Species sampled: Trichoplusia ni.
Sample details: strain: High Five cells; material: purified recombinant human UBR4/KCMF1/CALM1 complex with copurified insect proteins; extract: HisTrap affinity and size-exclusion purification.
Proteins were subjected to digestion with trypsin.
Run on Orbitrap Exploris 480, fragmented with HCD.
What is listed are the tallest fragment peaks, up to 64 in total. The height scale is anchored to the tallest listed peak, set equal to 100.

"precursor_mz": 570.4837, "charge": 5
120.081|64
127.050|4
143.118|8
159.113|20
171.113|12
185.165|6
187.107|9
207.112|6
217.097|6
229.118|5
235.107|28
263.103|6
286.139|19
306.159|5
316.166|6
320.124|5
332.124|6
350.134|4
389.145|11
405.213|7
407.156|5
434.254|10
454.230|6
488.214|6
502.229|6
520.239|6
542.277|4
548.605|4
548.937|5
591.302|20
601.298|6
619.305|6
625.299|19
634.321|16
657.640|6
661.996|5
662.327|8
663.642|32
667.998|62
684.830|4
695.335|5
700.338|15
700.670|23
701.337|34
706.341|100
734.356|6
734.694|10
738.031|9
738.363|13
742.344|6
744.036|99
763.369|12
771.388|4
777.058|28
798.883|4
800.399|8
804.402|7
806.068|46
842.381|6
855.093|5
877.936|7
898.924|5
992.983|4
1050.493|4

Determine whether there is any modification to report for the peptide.
Modifications to report: none.

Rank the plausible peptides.
LGDFSVIDTEFSSIRERFDAEMRK
Posterior probability: 99%

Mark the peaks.
434.25 (y3), 542.28 (y13 3+), 634.32 (y15 3+), 668.00 (y16 3+), 706.34 (y17 3+), 744.04 (y18 3+), 777.06 (y19 3+), 806.07 (y20 3+), 855.09 (y21 3+), 171.11 (b2), 286.14 (b3), 520.24 (b5), 619.31 (b6), 804.40 (y13-NH3 2+), 877.94 (y14-NH3 2+), 992.98 (y16-NH3 2+), 1050.49 (y17-NH3 2+), 502.23 (b5-H2O), 601.30 (b6-H2O), 143.12 (a2), 159.11 (int. SV-CO), 187.11 (int. SV), 207.11 (int. FS-CO), 217.10 (int. FS-H2O), 229.12 (int. ID), 235.11 (int. FS), 263.10 (int. DF), 320.12 (int. GDF), 332.12 (int. DFS-H2O), 350.13 (int. DFS), 407.16 (int. GDFS), 120.08 (imm F)

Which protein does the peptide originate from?
Heat shock protein 30C isoform X1 (LOC113508364, A0A7E5X418), residues 14 to 37 (shared; other genes: 1).

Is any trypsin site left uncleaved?
Missed after R15, R17 and R23; count 3.

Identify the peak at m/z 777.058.
m/z 777.058 is identified as y19 3+, representing the last 19 residues (VIDTEFSSIRERFDAEMRK), charge 3+.

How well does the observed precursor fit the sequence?
The expected m/z is 570.4845, making the error -1.4 ppm.